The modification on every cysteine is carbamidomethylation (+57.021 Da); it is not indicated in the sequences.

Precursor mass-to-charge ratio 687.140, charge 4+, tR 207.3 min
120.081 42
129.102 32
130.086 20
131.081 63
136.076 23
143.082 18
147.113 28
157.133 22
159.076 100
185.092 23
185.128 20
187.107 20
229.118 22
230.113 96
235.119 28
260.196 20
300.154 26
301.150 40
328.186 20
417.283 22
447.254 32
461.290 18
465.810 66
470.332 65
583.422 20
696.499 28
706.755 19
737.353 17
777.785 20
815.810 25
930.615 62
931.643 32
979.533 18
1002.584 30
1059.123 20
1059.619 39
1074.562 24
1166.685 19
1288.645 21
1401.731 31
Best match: SAAALDVLAN[Deamidated]VYRDELLPHILPLLK (85%); alternatively SAAALDVLANVYRDELLPHILPLLK as its M+1 isotope (10%)
Mods: deamidation on N10
Formula: C127H209N31O36
Calculated mass: 2744.5477 Da
Share of listed intensity explained: 72%
Backbone bonds with an ion: 11 of 24
Protein: Transportin-1 (TNPO1, Q92973)
Matched peaks, taking the likeliest candidate:
159.076 b2
230.113 b3
465.810 y8++
470.332 y4
131.081 a2
930.615 y8
301.150 b4
1059.619 y18++
129.102 y1-H2O
147.113 y1
235.119 internal PH
696.499 y6
300.154 internal ALD
815.810 y21+++
136.076 imm. Y
229.118 internal LD
157.133 internal AL-CO
417.283 y7++
260.196 y2
130.086 y1-NH3
328.186 internal LDV
583.422 y5
185.128 internal AL
706.755 y18+++
143.082 internal AA

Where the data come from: The sample was taken from Homo sapiens. The sample: run type: fraction series; strain: HEK293; material: cells; dose: 250 µg peptide; fraction: 04. Fragmentation was carried out by HCD.